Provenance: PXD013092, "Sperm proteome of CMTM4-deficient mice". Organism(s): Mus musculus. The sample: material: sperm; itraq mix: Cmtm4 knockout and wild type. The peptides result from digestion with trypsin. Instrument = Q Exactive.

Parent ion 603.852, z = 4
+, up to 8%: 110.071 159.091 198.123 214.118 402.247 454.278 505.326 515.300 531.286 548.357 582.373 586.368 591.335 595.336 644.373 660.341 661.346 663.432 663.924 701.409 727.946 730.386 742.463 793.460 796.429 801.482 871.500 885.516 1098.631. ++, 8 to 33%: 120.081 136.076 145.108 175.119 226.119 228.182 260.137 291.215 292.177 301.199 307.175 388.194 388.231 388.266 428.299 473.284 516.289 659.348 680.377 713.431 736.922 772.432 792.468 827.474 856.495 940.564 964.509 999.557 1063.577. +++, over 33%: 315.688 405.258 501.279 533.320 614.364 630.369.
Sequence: [iTRAQ4plex]-DQLIVNLLK[iTRAQ4plex]EEQAPQNK[iTRAQ4plex]
Probability correct: 99%
Chemical formula: C98[13C]9H182N27[15N]3O32 | Calculated mass: 2411.3749 Da | Matched intensity: 73% | Backbone bonds with an ion: 15 of 16 | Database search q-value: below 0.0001 | Source protein: L-lactate dehydrogenase A chain (Ldha, P06151) | Location: 6-22 | Protein's organism: Mus musculus | Order taken from the database: K9-E10
Identified fragments:
* 145.11 = intact tag
* 198.12 = int. PQ-CO
* 214.12 = int. VN
* 226.12 = int. PQ
* 260.14 = b(1)
* 291.22 = y(1)
* 307.18 = y(4)-NH3++
* 315.69 = y(4)++
* 388.19 = b(2)
* 388.23 = y(2)-NH3
* 402.25 = int. K[iTRAQ4plex]E
* 405.26 = y(2)
* 473.28 = a(3)
* 501.28 = b(3)
* 516.29 = y(3)-NH3
* 531.29 = int. K[iTRAQ4plex]EE
* 533.32 = y(3)
* 586.37 = a(4)
* 614.36 = b(4)
* 630.37 = y(4)
* 644.37 = int. LK[iTRAQ4plex]EE
* 659.35 = int. K[iTRAQ4plex]EEQ
* 680.38 = y(9)++
* 701.41 = y(5)
* 713.43 = b(5)
* 727.95 = b(10)++
* 736.92 = y(10)++
* 792.47 = b(11)++
* 793.46 = y(11)++
* 827.47 = b(6)
* 856.50 = b(12)++
* 940.56 = b(7)